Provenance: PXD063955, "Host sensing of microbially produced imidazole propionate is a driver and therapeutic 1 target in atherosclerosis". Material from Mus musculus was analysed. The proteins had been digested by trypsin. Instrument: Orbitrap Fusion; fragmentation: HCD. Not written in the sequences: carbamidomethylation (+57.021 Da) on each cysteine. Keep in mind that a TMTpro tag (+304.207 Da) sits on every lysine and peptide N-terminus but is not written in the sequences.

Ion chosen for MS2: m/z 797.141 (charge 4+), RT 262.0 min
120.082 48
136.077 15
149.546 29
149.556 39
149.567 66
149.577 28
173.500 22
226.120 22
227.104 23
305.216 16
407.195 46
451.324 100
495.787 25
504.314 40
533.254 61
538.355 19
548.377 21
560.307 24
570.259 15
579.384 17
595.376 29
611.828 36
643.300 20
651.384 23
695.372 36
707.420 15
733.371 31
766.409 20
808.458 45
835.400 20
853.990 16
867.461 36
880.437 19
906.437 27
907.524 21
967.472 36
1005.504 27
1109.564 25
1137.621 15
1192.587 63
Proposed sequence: AQFTDAGNLEPETSLDPQSFSLPTCR (high)
Formula: C131[13C]7H214N34[15N]2O48S
Calculated mass: 3184.5307 Da
Matched intensity: 34%
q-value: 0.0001
Protein match: Centromere/kinetochore protein zw10 homolog (Zw10, O54692)
Position in protein: 453-478
Organism: Mus musculus
Neutral mass: 3184.535 Da
Order not fixed by the main ion series: A1-Q2, T4-D5, A6-N8, L9-D16, P17-Q18, S21-L22, P23-R26
Explained peaks: {"y10": 1192.587, "y4": 533.254, "Imm-F": 120.082, "b2": 504.314, "y8": 967.472, "b5": 867.461, "y6": 733.371, "b8": 1109.564, "b3": 651.384, "int. PETSLD": 643.300, "y7": 880.437, "cleaved tag": 305.216}